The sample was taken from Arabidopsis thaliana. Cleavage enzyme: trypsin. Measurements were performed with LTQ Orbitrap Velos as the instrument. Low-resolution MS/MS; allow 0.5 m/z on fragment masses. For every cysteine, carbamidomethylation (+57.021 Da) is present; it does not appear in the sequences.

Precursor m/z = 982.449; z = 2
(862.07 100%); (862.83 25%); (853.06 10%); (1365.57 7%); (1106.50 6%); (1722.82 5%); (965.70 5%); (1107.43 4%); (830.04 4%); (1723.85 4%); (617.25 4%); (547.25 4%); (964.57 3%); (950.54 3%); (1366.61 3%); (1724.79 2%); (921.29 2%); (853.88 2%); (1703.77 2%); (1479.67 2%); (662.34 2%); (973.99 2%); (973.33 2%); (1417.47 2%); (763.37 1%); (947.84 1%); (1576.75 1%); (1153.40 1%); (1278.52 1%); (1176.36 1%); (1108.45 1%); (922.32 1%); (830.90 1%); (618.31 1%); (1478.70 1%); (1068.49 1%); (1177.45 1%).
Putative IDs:
1) LQPM(ox)ISGDGQGTTDGEVDK - 99%
PTMs: oxidation on M4; Molecular formula: C79H130N22O34S; Theoretical neutral mass: 1962.8841 Da; Explained intensity: 68%; Observed mass: 1962.883 Da; Residues whose order the peaks leave open: L1-Q2, P3-I5, S6-D8, G9-Q10, G11-T12, G15-K19
Ions assigned: 547.25 is y5, 662.34 is y6, 763.37 is y7, 853.06 is y17-18(2+), 862.07 is y17(2+), 921.29 is y9, 922.32 is y9 isotope, 1106.50 is y11, 1107.43 is y11 isotope, 1365.57 is y14, 1366.61 is y14 isotope, 1722.82 is y17, 1723.85 is y17 isotope